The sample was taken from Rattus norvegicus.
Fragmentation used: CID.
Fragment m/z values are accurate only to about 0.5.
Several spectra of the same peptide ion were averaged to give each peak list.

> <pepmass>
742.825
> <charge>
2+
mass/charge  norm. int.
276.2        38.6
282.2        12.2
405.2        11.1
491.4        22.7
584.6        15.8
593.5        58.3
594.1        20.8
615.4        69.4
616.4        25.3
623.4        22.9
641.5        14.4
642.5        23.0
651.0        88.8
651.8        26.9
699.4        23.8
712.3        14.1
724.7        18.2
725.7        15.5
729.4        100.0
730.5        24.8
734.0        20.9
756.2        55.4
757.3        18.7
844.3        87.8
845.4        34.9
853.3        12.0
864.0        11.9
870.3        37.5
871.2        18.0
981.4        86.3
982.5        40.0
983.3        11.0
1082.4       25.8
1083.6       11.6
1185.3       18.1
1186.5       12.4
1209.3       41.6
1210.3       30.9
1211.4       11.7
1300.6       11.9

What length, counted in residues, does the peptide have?
Its length is 13 residues.

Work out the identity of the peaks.
276.2 = y2, 405.2 = y3, 615.4 = y5, 729.4 = y6, 844.3 = y7, 981.4 = y8, 491.4 = y8++, 1082.4 = y9, 1185.3 = y10, 593.5 = y10++, 1300.6 = y11, 651.0 = y11++, 699.4 = y12++, 756.2 = b7, 870.3 = b8, 1209.3 = b11, 712.3 = y6-NH3, 282.2 = b3-H2O, 853.3 = b8-NH3, 734.0 = precursor-H2O++, 616.4 = y5 iso1, 730.5 = y6 iso1, 757.3 = b7 iso1, 845.4 = y7 iso1, 871.2 = b8 iso1, 982.5 = y8 iso1, 1083.6 = y9 iso1, 1186.5 = y10 iso1, 1210.3 = b11 iso1

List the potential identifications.
SPDCTHDNPLETR [confident]

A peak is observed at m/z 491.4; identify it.
The signal at m/z 491.4 corresponds to y8++, namely the last 8 residues (HDNPLETR), charge 2+.

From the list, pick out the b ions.
b7, b8 and b11.

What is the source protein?
Sodium/potassium-transporting ATPase subunit alpha-3 (Atp1a3, P06687), residues 218 to 230.

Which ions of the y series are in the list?
y2, y3, y5, y6, y7, y8, y9, y10, y11 and y12.